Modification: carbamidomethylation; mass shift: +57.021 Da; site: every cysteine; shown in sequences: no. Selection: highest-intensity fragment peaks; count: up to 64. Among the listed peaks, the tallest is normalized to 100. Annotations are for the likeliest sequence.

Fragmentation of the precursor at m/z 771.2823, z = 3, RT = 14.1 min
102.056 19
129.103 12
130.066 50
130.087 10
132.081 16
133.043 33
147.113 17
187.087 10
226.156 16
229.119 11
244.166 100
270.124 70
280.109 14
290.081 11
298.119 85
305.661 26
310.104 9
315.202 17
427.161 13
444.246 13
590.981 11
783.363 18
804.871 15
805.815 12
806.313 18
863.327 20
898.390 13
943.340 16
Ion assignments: y1+ +K = 147.113, y2+ +P = 244.166, y3+ +A = 315.202, y4+ +E = 444.246, y7+ +HSD = 783.363, y8+ +D = 898.390, y14++ = 805.815, y15++ +D = 863.327, y16++ +C = 943.340, b2+ +[Gln->pyro-Glu]-QW = 298.119, b3+ +E = 427.161, y1-H2O+ = 129.103, y1-NH3+ = 130.087, y2-H2O+ = 226.156, b2-H2O+ = 280.109, a2+ = 270.124, internal EC = 290.081, immonium E = 102.056, immonium C(cam) = 133.043, y14++ isotope = 806.313
Proposed sequence: [Gln->pyro-Glu]-QWECDGENDCHDHSDEAPK (almost certain, 99%)
Mods: cyclisation to pyroglutamate on the N-terminus | Molecular formula: C92H126N28O39S2 | Calculated monoisotopic mass: 2310.8178 Da | Intensity explained: 78% | Backbone bonds with an ion: 10 of 18 | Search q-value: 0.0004 | Organism: Mus musculus

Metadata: The sample under study is from Mus musculus. Sample conditions: strain: NIH3T3; material: cell lysate; extract: biotinylated 20(S)-hydroxycholesterol probe pulldown. Proteins were subjected to digestion with trypsin. Fragmentation was done with HCD.